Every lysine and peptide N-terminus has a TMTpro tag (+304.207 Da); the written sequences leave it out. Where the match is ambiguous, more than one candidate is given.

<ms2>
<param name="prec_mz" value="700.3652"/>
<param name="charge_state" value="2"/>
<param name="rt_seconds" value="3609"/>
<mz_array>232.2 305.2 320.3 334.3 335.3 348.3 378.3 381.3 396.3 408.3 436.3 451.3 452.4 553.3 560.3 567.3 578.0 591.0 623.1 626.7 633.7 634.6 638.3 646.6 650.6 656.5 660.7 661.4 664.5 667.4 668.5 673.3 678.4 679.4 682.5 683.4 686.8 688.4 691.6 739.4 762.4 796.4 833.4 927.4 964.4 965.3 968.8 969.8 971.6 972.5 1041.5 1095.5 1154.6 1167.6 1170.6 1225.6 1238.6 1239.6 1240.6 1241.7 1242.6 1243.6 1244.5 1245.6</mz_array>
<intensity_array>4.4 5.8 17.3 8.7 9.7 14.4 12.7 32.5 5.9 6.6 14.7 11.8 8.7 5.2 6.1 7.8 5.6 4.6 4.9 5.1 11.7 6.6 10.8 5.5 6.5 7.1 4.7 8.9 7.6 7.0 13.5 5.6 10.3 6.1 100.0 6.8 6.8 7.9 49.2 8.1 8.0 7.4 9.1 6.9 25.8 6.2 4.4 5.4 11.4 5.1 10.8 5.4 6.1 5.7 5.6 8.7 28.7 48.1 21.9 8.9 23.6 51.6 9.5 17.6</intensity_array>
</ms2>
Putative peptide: MMATGMNIAR (0.99)
Error: +3.7 ppm; Intensity explained: 23%; Cleavages seen: 9 of 9; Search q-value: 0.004; Protein match: Pyruvate kinase (Pyk, O62619); Location: 67-76; Protein's organism: Drosophila melanogaster; Measured neutral mass: 1398.716 Da; Order not fixed by the main ion series: none
Explained peaks: {"y6": 661.4, "y7": 762.4, "y8": 833.4, "y9": 964.4, "b1": 436.3, "b2": 567.3, "b3": 638.3, "b4": 739.4, "b5": 796.4, "b6": 927.4, "b7": 1041.5, "b8": 1154.6, "b9": 1225.6, "precursor-H2O++": 691.6, "y9 M+1": 965.3}

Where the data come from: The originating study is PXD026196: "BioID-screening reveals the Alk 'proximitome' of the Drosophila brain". Sample species: Drosophila melanogaster. The study maps proteins in proximity to the receptor tyrosine kinase Alk in the Drosophila larval brain by in vivo proximity labelling with BirA*, TurboID and miniTurbo fused to endogenous Alk via CRISPR/Cas9 knock-in. Biotinylated proteins were enriched on streptavidin and quantified by multiplexed TMTpro LC-MS/MS against control brains. Sample details: material: larval brain; extract: streptavidin pull-down of biotinylated proteins. Enzyme used for proteolysis: trypsin. Spectra were recorded on Orbitrap Fusion Lumos using CID fragmentation. Expect fragment mass errors of up to 0.5 m/z.